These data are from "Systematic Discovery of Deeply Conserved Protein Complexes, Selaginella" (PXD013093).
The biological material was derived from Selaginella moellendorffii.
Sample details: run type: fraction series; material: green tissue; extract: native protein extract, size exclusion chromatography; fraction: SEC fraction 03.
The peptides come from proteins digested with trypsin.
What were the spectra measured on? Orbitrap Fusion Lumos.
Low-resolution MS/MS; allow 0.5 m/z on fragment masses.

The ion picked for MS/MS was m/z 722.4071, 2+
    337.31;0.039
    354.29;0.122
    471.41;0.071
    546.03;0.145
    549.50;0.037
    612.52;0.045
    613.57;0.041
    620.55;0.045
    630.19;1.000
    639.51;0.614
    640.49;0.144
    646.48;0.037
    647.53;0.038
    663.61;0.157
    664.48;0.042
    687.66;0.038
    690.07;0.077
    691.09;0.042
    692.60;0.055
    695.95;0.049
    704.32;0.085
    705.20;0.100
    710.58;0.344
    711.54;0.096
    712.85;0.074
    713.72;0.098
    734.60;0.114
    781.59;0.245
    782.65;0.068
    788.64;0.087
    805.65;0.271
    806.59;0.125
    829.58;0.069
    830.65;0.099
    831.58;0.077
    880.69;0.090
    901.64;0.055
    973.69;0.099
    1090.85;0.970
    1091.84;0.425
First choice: ANPAPIVAAPAPAQR [near certain]
Modified residues: none
Formula: C64H106N20O18
Precursor mass error: +0.2 ppm
Matched intensity: 85%
Bond coverage: 7 of 14
From protein: Uncharacterized protein (SELMODRAFT_181605, D8SPN4)
Species: Selaginella moellendorffii
Measured neutral mass: 1442.800 Da
Ion assignments:
y13^2: 630.19
y11: 1090.85
y6: 639.51
y11 13C: 1091.84
y7: 710.58
b9: 805.65
y8: 781.59
b7: 663.61
y11^2: 546.03
y6 13C: 640.49
b9 13C: 806.59
b4: 354.29
b8: 734.60
b11: 973.69
p-18^2: 713.72
y7 13C: 711.54
y9: 880.69
b9-17: 788.64
y4: 471.41
y8 13C: 782.65
y7-18: 692.60
b7 13C: 664.48
b4-17: 337.31
b7-17: 646.48